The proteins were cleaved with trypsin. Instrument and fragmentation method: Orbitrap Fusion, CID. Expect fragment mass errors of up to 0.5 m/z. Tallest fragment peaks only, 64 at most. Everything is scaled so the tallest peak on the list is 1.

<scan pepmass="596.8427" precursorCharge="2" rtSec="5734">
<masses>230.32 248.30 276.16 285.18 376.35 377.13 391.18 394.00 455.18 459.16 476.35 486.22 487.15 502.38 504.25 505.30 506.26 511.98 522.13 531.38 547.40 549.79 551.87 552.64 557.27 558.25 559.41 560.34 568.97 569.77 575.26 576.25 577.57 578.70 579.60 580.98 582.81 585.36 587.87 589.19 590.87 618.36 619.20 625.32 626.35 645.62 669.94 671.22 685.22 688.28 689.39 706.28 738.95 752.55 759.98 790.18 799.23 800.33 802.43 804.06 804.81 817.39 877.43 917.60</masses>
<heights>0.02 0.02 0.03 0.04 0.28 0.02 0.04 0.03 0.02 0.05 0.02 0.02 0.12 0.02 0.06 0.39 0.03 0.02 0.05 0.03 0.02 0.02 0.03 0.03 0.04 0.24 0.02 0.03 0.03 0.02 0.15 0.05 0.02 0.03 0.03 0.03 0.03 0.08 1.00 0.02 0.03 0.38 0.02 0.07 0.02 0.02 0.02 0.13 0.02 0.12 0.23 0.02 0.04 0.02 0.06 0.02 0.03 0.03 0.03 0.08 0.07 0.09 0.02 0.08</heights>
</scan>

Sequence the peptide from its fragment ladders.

A precursor at m/z 596.8427 with charge 2+ means a neutral mass of 1191.671 Da.

y series read C-terminus first; origin at water plus a proton (19.018):
y1 376.35: +357.33 = K(+229.16)
y2 505.30: +128.95 = E
y3 618.36: +113.06 = L/I
y4 689.39: +71.03 = A
y5 802.43: +113.04 = L/I
y6 917.60: +115.17 = D
From: last y ion; to: whole peptide (MH+); difference: 275.08 = a gap that may be C(+57.02) + D, or F + Q, or M(+15.99) + Q (this step gives no order)

The b series goes from the N-terminus, and its starting value is a proton (1.007):
b2 276.16: +275.15 = a gap that may be C(+57.02) + D, or F + Q, or M(+15.99) + Q (this step gives no order)
b3 391.18: +115.02 = D
b4 504.25: +113.07 = L/I
b5 575.26: +71.01 = A
b6 688.28: +113.02 = L/I
b7 817.39: +129.11 = E
Last b ion to MH+ minus water: 357.28 = K(+229.16)

These steps get as far as [275.15]DLALEK[TMT6plex], leaving the gaps open. Leu and Ile weigh the same, so both are written L.

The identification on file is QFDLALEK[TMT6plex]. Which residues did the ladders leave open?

- QF: calculated 275.127, observed 275.15
The peptide's calculated mass is 1191.670 Da.

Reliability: high
Fragment ions: 276.16 is b2 | 376.35 is y1 | 391.18 is b3 | 486.22 is b4-H2O | 487.15 is b4-NH3 | 504.25 is b4 | 505.30 is y2 | 506.26 is y2+i | 557.27 is b5-H2O | 558.25 is b5-NH3 | 559.41 is b5-NH3+i | 575.26 is b5 | 576.25 is b5+i | 587.87 is parent-H2O²⁺ | 618.36 is y3 | 619.20 is y3+i | 688.28 is b6 | 689.39 is y4 | 800.33 is b7-NH3 | 802.43 is y5 | 817.39 is b7 | 917.60 is y6